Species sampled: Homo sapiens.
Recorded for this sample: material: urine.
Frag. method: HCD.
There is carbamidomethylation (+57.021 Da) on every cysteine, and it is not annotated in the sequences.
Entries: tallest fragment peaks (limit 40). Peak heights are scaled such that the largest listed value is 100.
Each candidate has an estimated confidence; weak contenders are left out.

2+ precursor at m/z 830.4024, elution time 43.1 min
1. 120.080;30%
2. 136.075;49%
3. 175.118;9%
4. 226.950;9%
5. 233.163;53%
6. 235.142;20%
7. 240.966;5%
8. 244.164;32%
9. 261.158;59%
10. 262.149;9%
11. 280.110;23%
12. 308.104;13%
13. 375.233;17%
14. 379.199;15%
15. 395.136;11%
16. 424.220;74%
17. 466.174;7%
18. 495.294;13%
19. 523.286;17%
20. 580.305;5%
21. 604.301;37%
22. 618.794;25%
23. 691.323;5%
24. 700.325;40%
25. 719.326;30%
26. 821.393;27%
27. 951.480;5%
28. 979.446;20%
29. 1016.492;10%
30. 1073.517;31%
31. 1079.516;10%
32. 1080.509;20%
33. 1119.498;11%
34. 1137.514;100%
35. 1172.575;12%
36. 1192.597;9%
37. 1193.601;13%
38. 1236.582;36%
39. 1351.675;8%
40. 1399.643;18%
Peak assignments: 120.080 [immonium F] | 136.075 [immonium Y] | 175.118 [y1+] | 233.163 [a2+] | 261.158 [b2+] | 262.149 [y2+] | 375.233 [y3+] | 424.220 [b3+] | 495.294 [a4+] | 523.286 [b4+] | 580.305 [b5+] | 604.301 [y6+] | 618.794 [y12++] | 691.323 [y13-H2O++] | 700.325 [y13++] | 719.326 [y7+] | 821.393 [parent-H2O++] | 979.446 [y9+] | 1016.492 [y10-CH4SO+] | 1073.517 [y11-CH4SO+] | 1119.498 [y11-H2O+] | 1137.514 [y11+] | 1172.575 [y12-CH4SO+] | 1236.582 [y12+] | 1399.643 [y13+]
Possible sequences:
#1 FLYVGTM[+15.9949]LDGGDLSR, near certain
Formula: C73H114N18O24S
Calculated monoisotopic mass: 1658.7974 Da
Precursor mass error: -4.3 ppm
Cleavages seen: 10 of 14
Measured neutral mass: 1658.790 Da
Residues the ladder does not order: F1-L2, M7-L8, G10-D12